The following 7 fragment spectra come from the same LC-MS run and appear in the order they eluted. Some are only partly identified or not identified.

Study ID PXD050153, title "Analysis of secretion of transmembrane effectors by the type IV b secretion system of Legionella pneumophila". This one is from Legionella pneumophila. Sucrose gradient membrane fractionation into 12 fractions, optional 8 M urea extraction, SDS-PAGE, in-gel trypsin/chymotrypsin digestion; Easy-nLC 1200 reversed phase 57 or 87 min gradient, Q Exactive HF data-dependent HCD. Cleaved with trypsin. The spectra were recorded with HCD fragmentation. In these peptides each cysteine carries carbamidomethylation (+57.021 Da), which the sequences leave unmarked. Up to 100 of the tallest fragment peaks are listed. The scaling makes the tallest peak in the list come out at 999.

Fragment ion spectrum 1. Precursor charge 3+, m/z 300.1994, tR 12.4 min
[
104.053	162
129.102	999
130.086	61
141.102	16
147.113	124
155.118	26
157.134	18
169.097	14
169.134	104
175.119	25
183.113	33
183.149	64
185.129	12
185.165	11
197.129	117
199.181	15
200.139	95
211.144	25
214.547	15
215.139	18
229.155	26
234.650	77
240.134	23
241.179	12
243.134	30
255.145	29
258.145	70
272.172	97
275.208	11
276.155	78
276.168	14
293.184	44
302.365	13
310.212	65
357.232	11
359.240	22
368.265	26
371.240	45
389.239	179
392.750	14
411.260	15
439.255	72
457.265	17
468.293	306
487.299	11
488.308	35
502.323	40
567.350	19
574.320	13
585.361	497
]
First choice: IAKPVLEK isolated at M+1
Match probability: 99%
Other contenders: none
PTMs: none
Fragment matches: y1-H2O 129.102, y1-NH3 130.086, y1 147.113, a2 157.134, b2 185.129, b4-NH3++ 197.129, y2-H2O 258.145, y2 276.155, y5++ 293.184, internal PVL 310.212, y6++ 357.232, y3 389.239, y7++ 392.750, internal PVLE 439.255, y4 488.308, y5-H2O 567.350, y5 585.361

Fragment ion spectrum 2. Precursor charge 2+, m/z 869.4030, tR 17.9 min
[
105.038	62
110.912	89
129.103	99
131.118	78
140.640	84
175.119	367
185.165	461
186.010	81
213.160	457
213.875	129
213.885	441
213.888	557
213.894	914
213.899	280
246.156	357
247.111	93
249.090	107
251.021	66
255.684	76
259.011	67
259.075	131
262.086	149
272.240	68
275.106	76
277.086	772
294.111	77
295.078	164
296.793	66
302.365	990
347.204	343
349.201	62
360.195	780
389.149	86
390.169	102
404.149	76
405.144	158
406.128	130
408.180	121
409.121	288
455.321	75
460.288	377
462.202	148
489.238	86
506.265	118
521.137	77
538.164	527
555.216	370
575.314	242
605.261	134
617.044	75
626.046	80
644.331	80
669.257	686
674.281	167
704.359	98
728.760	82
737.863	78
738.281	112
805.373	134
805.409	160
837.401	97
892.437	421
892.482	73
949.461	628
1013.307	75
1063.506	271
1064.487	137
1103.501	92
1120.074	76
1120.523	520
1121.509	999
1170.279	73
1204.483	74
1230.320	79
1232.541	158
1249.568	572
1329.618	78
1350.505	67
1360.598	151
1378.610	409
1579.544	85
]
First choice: LVM[Oxidation]EQGN[Deamidated]GSTEDLTAR
Match probability: 80%
Other contenders: LVM[Oxidation]EQ[Deamidated]GNGSTEDLTAR 15%
The site of the modification is ambiguous.
Protein match: Transcription termination factor Rho (rho, A0A0C9P9X4)
Fragment matches, assuming the first: y1 175.119, a2 185.165, b2 213.160, y2 246.156, y3 347.204, b3 360.195, internal M[Oxidation]EQ 405.144, y4 460.288, b4 489.238, y5 575.314, y6 704.359, y7 805.409, precursor-CH4SO++ 837.401, y8 892.437, y9 949.461, y10 1064.487, y11-H2O 1103.501, y11 1121.509, y12-NH3 1232.541, y12 1249.568, y13-H2O 1360.598, y13 1378.610

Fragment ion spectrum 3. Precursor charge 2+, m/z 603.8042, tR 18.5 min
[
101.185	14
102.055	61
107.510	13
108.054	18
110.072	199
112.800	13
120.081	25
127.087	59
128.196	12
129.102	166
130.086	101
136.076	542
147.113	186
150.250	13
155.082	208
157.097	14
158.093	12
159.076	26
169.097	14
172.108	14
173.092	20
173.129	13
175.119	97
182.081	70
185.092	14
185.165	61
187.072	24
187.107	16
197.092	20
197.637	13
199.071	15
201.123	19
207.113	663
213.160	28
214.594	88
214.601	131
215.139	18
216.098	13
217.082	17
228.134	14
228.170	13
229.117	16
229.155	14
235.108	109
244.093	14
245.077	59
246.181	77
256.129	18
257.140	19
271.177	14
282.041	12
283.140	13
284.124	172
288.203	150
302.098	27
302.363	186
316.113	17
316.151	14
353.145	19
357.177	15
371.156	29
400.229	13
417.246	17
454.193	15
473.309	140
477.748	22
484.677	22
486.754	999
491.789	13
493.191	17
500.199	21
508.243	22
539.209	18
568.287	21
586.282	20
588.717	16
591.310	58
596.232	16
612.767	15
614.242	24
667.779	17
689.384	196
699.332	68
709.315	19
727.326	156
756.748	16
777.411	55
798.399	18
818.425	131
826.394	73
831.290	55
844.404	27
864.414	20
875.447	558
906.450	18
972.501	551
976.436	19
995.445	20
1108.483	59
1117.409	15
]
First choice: AYPGESEGGIVK
Match probability: 99%
Other contenders: none
PTMs: none | Precursor mass error: +0.9 ppm | Termini: one end was not made by the enzyme
Fragment matches: immonium E 102.055, internal PG-CO 127.087, y1-H2O 129.102, y1-NH3 130.086, immonium Y 136.076, y1 147.113, internal PG 155.082, internal GE-CO 159.076, internal IV-CO 185.165, internal GE 187.072, internal ES-H2O 199.071, a2 207.113, internal IV 213.160, internal ES 217.082, internal GGI 228.134, y2-H2O 228.170, y2-NH3 229.155, b2 235.108, internal EGG 244.093, y2 246.181, internal PGE 284.124, internal EGGI 357.177, internal PGES 371.156, y5 473.309, y10-H2O++ 477.748, y10++ 486.754, internal PGESE 500.199, y11++ 568.287, y7 689.384, y8 818.425, y9 875.447, y10 972.501

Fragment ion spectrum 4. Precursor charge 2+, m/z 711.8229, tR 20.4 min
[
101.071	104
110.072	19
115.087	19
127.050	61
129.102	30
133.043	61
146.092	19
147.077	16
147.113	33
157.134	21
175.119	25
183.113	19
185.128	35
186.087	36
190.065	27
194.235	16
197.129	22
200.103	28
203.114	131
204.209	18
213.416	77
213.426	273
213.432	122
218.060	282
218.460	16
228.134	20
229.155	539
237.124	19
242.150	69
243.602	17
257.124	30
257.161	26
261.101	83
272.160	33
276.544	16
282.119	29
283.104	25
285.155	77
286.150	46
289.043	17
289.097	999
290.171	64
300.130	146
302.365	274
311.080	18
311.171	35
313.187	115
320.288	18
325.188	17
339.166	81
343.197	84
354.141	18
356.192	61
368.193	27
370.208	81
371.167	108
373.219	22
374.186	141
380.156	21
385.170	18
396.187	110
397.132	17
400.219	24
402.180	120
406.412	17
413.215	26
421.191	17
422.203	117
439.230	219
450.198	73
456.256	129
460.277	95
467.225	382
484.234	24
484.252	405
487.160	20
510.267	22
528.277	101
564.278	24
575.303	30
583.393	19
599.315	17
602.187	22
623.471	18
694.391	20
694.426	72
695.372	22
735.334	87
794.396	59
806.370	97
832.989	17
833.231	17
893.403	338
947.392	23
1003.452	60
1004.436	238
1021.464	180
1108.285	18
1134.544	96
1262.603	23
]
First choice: CGAIQSACDGIE[Methyl]K
Match probability: 90%
Other contenders: none
PTMs: methylation on E12 | Precursor mass error: +2.4 ppm
Fragment matches: immonium Q 101.071, y1-H2O 129.102, a1 133.043, y1 147.113, a2 190.065, b2 218.060, internal GAI 242.150, a3 261.101, y2-H2O 272.160, b3 289.097, y2 290.171, internal AIQ 313.187, internal GAIQ 370.208, a4 374.186, internal AIQS 400.219, b4 402.180, y4 460.277, y5 575.303, y6 735.334, y7 806.370, y8 893.403, y9-H2O 1003.452, y9-NH3 1004.436, y9 1021.464, y10 1134.544, y12 1262.603

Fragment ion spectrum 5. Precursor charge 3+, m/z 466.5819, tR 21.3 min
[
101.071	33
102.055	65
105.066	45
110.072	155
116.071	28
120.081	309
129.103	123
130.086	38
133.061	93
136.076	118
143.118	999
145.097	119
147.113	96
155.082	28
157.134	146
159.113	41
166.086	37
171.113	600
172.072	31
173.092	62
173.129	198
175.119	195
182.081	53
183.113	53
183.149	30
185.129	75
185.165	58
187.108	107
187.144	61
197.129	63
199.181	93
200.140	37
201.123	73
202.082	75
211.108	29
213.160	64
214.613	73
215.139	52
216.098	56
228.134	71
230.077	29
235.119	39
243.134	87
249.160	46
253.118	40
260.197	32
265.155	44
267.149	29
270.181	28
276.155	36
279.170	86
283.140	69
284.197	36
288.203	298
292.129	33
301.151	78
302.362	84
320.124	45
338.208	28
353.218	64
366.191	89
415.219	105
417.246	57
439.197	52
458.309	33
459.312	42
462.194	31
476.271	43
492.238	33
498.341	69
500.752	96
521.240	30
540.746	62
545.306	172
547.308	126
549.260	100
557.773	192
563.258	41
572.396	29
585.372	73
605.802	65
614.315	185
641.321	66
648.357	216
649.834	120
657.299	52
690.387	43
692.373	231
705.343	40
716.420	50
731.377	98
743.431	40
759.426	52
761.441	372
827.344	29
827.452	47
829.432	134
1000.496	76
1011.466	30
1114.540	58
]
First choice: VALNGNHFQEIR
Match probability: 99%
Other contenders: none
PTMs: none | Precursor mass error: +1.9 ppm | Termini: one end was not made by the enzyme
Fragment matches: immonium Q 101.071, immonium E 102.055, immonium H 110.072, immonium F 120.081, a2 143.118, internal AL-CO 157.134, b2 171.113, internal NG 172.072, y1 175.119, internal AL 185.129, internal LN-CO 200.140, internal EI-CO 215.139, internal LN 228.134, internal EI 243.134, b3 284.197, y2 288.203, y6++ 415.219, y3 417.246, y8-NH3++ 492.238, y8++ 500.752, y4 545.306, y9-NH3++ 549.260, y9++ 557.773, y10-NH3++ 605.802, y10++ 614.315, y11-NH3++ 641.321, y11++ 649.834, y5 692.373, y6 829.432, y8 1000.496, y9 1114.540

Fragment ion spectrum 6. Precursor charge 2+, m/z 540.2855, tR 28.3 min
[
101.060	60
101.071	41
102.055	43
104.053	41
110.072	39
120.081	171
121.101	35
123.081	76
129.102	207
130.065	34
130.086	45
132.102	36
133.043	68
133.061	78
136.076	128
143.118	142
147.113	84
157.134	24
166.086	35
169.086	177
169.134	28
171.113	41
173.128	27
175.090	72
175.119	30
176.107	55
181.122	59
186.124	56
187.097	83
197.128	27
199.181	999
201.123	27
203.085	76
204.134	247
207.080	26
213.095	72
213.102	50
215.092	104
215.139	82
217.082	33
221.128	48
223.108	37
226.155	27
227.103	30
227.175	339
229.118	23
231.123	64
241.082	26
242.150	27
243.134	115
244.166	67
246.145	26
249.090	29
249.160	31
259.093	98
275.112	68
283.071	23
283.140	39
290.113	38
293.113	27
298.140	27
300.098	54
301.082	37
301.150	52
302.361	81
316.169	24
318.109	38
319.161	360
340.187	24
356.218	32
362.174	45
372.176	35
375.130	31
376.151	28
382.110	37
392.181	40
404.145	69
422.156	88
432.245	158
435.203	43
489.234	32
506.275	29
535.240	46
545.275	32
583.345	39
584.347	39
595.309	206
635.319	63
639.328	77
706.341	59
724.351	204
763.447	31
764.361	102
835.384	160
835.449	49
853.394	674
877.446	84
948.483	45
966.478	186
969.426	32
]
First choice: LLEEYIDGK
Match probability: 99%
Other contenders: none
PTMs: none | Precursor mass error: +1.7 ppm | Termini: one end was not made by the enzyme
Fragment matches: immonium E 102.055, y1-H2O 129.102, y1-NH3 130.086, immonium Y 136.076, y1 147.113, y2-H2O 186.124, a2 199.181, internal ID-CO 201.123, y2 204.134, internal LE-CO 215.139, b2 227.175, internal ID 229.118, internal EE-H2O 241.082, internal LE 243.134, internal EE 259.093, internal EY 293.113, y3-H2O 301.150, y3 319.161, b3 356.218, internal LEE 372.176, internal YID 392.181, internal EEY-H2O 404.145, internal EEY 422.156, y4 432.245, internal LEEY 535.240, y5 595.309, y6-H2O 706.341, y6 724.351, y7-H2O 835.384, y7 853.394, y8 966.478

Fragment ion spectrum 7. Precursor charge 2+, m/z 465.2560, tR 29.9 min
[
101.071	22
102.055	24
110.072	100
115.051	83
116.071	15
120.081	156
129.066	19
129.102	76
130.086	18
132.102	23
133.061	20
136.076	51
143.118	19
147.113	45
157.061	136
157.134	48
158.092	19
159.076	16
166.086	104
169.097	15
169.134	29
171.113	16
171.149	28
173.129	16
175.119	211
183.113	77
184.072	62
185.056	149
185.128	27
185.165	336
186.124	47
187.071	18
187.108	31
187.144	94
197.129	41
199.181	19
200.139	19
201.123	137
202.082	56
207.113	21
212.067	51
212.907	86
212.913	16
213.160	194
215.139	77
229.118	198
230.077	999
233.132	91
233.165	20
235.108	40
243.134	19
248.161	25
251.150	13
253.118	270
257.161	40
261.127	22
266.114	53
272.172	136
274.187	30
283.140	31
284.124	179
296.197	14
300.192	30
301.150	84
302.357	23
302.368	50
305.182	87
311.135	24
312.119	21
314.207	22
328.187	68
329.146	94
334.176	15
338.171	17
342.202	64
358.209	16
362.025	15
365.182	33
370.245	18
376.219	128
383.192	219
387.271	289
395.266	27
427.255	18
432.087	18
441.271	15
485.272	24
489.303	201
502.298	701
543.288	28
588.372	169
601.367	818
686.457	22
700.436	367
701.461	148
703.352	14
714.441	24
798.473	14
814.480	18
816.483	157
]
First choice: N[Deamidated]NVVDLVR
Match probability: 70%
Other contenders: NN[Deamidated]VVDLVR 30%
The site of the modification is ambiguous.
Protein match: Phosphate acyltransferase (plsX, Q5ZVP8)
Fragment matches, assuming the first: y1-NH3 158.092, y1 175.119, internal LV-CO 185.165, internal DL-CO 201.123, a2 202.082, b2-H2O 212.067, internal LV 213.160, internal DL 229.118, b2 230.077, y2-NH3 257.161, y2 274.187, a3 301.150, b3-H2O 311.135, b3-NH3 312.119, internal VDL 328.187, b3 329.146, y3-NH3 370.245, y3 387.271, internal VVDL 427.255, y4-NH3 485.272, y4 502.298, y5 601.367, y6 700.436, y7 814.480